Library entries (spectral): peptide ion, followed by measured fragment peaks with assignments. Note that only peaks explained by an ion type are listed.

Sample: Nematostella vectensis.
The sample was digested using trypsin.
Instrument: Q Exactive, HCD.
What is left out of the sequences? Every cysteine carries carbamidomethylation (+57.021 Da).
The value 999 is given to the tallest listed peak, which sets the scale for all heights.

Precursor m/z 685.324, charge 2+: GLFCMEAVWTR
<pre>
102.055 : 17 (imm E)
104.053 : 31 (imm M)
120.081 : 999 (imm F)
133.043 : 69 (imm C(cam))
143.118 : 177 (a2)
159.092 : 77 (imm W)
171.113 : 110 (b2)
173.093 : 16 (int EA-CO)
175.119 : 176 (y1)
201.088 : 17 (int EA)
233.164 : 61 (int LF-CO)
261.092 : 24 (int ME)
261.158 : 20 (int LF)
264.084 : 28 (int CM-CO)
276.166 : 125 (y2)
280.112 : 73 (int FC-CO)
292.078 : 69 (int CM)
308.106 : 136 (int FC)
318.180 : 72 (b3)
387.205 : 18 (int VWT)
421.121 : 21 (int CME)
445.219 : 17 (y3-NH3)
462.246 : 263 (y3)
526.737 : 30 (y8^2+)
561.313 : 126 (y4)
632.352 : 246 (y5)
743.377 : 19 (y6-H2O)
761.391 : 312 (y6)
892.434 : 429 (y7)
1052.466 : 303 (y8)
1199.521 : 75 (y9)
</pre>
Conf.: confident, 99%

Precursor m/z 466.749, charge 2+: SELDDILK
<pre>
84.045 : 42 (imm E-H2O)
84.081 : 96 (imm K-NH3)
86.097 : 999 (imm L/I)
88.040 : 33 (imm D)
101.108 : 13 (imm K)
102.055 : 68 (imm E)
129.102 : 111 (y1-H2O)
130.086 : 68 (y1-NH3)
147.113 : 153 (y1)
189.087 : 342 (a2)
217.082 : 189 (b2)
260.197 : 55 (y2)
344.144 : 110 (int LDD)
457.226 : 16 (int LDDI)
488.307 : 32 (y4)
603.333 : 77 (y5)
716.417 : 123 (y6)
</pre>
Conf.: confident, 99%

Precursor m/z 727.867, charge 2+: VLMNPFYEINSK
<pre>
104.053 : 332 (imm M)
120.081 : 715 (imm F)
129.102 : 999 (y1-H2O)
130.086 : 355 (y1-NH3)
136.076 : 412 (imm Y)
147.113 : 491 (y1)
185.165 : 780 (a2)
213.160 : 848 (b2)
344.201 : 106 (b3)
348.187 : 115 (y3)
461.271 : 115 (y4)
499.251 : 408 (y8^2+)
537.232 : 99 (int PFYE)
590.315 : 113 (y5)
753.380 : 86 (y6)
997.502 : 661 (y8)
1111.535 : 120 (y9)
1242.589 : 90 (y10)
</pre>
Conf.: fairly confident, 90%

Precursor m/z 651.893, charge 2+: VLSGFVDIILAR
<pre>
120.081 : 578 (imm F)
173.128 : 82 (int LS-CO)
175.119 : 149 (y1)
183.113 : 23 (int LS-H2O)
185.165 : 999 (a2)
201.123 : 103 (int LS)
213.160 : 390 (b2)
229.118 : 48 (int DI)
246.156 : 72 (y2)
274.121 : 48 (int SGF-H2O)
292.129 : 134 (int SGF)
300.192 : 46 (b3)
359.240 : 58 (y3)
391.198 : 87 (int SGFV)
472.325 : 129 (y4)
504.281 : 41 (b5)
585.409 : 170 (y5)
642.883 : 21 (precursor-H2O^2+)
700.435 : 326 (y6)
799.501 : 282 (y7)
946.571 : 116 (y8)
1003.592 : 228 (y9)
1090.624 : 823 (y10)
1203.711 : 22 (y11)
</pre>
Conf.: confident, 99%